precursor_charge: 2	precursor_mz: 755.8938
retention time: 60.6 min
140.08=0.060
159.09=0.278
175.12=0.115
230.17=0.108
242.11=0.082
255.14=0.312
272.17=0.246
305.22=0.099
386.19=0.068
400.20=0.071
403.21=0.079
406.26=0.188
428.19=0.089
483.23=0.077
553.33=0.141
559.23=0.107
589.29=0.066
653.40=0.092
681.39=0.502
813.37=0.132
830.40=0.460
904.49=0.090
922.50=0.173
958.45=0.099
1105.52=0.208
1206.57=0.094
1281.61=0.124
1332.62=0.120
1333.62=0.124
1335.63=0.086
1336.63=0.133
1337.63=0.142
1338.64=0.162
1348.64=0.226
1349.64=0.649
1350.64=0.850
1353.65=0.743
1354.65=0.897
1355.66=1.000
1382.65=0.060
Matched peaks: y1 (175.12), y2 (272.17), y3 (403.21), y4 (589.29), y7 (830.40), y8 (958.45), y9 (1105.52), b1 (406.26), b2 (553.33), b3 (681.39), b6 (922.50), y2-NH3 (255.14), y3-NH3 (386.19), y7-NH3 (813.37), b6-H2O (904.49), a3 (653.40), int. PGS (242.11), int. PGSW (428.19), int. PGSWM (559.23), imm(W) (159.09), intact tag (305.22)
Likeliest peptide: [TMTpro]-TFQPGSWMPR
Reliability: 99%
Modified residues: a TMTpro tag on the N-terminus
Chemical formula: C63[13C]7H104N16[15N]2O17S
Calculated mass: 1509.7723 Da
Matched intensity: 39%
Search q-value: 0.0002
Protein's organism: Homo sapiens

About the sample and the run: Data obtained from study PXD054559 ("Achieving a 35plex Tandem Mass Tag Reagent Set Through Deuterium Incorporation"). The sample was sourced from Homo sapiens. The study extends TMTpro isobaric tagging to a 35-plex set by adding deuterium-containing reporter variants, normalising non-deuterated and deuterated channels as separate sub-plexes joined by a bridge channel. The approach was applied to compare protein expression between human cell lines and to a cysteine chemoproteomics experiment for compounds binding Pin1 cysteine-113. Experimental condition: material: cells. The sample was digested using trypsin. Dissociation method: HCD.